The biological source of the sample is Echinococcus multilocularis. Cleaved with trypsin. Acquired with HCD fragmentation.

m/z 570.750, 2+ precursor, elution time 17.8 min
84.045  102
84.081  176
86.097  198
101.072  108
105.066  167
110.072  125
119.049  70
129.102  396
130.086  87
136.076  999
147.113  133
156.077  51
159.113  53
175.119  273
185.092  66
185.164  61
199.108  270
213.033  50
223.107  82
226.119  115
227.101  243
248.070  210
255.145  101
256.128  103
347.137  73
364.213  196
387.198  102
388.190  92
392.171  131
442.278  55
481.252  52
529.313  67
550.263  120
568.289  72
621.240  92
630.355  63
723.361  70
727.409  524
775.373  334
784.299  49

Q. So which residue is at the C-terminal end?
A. Arginine, R.

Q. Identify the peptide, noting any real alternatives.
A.
#1 YSDPQYPDR (prob. 99%)

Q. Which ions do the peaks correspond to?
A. imm(Y) 136.076, y6 775.373, y1 175.119, y4 550.263, imm(Q) 101.072, y3 387.198, imm(Q-NH3) 84.045, y6++ 388.190, a2 223.107

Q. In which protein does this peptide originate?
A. Defective in cullin neddylation protein (EmuJ_000377000, A0A068Y0K0), residues 87 to 95.

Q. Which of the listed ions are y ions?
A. y1, y3, y4 and y6.

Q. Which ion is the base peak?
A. Peak at m/z 136.076, assigned imm(Y): the immonium ion of tyrosine.